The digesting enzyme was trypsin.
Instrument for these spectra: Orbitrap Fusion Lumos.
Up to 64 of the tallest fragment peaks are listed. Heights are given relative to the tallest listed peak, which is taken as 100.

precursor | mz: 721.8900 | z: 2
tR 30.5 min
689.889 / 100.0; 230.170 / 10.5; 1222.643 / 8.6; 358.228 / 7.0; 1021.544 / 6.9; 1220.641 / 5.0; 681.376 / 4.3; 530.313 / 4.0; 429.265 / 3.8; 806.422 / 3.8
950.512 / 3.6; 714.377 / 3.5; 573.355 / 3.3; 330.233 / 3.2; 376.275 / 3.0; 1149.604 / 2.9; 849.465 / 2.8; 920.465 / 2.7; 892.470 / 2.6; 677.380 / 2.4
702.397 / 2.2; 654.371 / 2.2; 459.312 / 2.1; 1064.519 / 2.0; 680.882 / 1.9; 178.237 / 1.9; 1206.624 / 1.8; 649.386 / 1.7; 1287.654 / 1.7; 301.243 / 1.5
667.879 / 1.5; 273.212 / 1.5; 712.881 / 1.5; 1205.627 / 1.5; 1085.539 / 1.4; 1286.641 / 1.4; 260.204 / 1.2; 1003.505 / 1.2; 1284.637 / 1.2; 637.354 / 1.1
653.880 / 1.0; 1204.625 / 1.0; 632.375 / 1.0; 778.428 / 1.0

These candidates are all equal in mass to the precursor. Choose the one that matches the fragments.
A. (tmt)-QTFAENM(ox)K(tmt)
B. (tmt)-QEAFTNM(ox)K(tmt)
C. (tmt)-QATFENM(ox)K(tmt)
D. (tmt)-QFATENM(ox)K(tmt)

C: (tmt)-QATFENM(ox)K(tmt). Ion matches (b and y): 7 for A, 6 for B, 9 for C and 7 for D.

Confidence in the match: 99%
Peaks accounted for:
mz,ion
230.170,whole tag
330.233,a1
358.228,b1
376.275,y1
429.265,b2
459.312,y2-CH4SO
530.313,b3
573.355,y3-CH4SO
637.354,y3
649.386,a4
677.380,b4
689.889,prec-CH4SO^2
702.397,y4-CH4SO
712.881,prec-H2O^2
778.428,a5
806.422,b5
849.465,y5-CH4SO
892.470,a6
920.465,b6
950.512,y6-CH4SO
1003.505,b7-CH4SO
1021.544,y7-CH4SO
1085.539,y7